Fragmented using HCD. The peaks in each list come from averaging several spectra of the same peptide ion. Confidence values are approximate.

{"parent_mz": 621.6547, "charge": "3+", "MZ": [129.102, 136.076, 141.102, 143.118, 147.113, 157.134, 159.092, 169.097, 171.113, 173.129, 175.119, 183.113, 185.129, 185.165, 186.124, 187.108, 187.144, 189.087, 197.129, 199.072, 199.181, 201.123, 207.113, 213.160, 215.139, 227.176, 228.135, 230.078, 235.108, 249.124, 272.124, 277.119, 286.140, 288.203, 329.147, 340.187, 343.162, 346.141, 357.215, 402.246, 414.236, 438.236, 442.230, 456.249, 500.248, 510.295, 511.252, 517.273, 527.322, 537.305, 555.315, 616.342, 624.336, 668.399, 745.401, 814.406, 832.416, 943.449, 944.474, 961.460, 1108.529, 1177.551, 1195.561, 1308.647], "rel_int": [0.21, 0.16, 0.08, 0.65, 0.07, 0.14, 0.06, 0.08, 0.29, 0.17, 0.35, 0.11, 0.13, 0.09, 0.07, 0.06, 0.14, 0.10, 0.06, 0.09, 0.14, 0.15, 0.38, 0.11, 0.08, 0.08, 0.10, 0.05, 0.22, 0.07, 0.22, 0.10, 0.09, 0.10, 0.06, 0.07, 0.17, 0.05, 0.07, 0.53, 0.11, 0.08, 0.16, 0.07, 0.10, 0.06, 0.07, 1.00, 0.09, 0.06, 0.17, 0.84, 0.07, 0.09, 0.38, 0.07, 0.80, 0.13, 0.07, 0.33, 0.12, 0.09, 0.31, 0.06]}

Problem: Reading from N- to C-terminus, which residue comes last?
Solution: Arginine (R)

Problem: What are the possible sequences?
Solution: GLGDVLISFESEVN(+0.98)NIR [95%]

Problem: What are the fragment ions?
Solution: a(2)+ at 143.118; b(2)+ at 171.113; internal IS-CO at 173.129; y(1)+ at 175.119; internal IS-H2O at 183.113; internal VL-CO at 185.165; internal LI-CO at 199.181; internal IS at 201.123; internal SF-CO at 207.113; internal VL at 213.160; internal LI at 227.176; b(3)+ at 228.135; internal N(+0.98)N at 230.078; internal SF at 235.108; internal FE-CO at 249.124; internal GDV at 272.124; internal FE at 277.119; internal LGD at 286.140; y(2)+ at 288.203; internal VN(+0.98)N at 329.147; b(4)+ at 343.162; y(3)+ at 402.246; a(5)+ at 414.236; b(5)+ at 442.230; y(4)-NH3+ at 500.248; y(4)+ at 517.273; a(6)+ at 527.322; b(6)-H2O+ at 537.305; b(6)+ at 555.315; y(5)+ at 616.342; b(7)+ at 668.399; y(7)-H2O+ at 814.406; y(7)+ at 832.416; y(8)-H2O+ at 943.449; y(8)+ at 961.460; y(9)+ at 1108.529; y(10)-H2O+ at 1177.551; y(10)+ at 1195.561; y(11)+ at 1308.647

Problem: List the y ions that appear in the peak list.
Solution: y1, y2, y3, y4, y5, y7, y8, y9, y10 and y11.

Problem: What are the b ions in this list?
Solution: b2, b3, b4, b5, b6 and b7.

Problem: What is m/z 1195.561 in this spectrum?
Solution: You are looking at y(10)+ at m/z 1195.561, which corresponds to the last 10 residues (SFESEVNNIR), charge 1+.

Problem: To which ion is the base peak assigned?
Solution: It is y(4)+ at m/z 517.273: the last 4 residues (NNIR), charge 1+.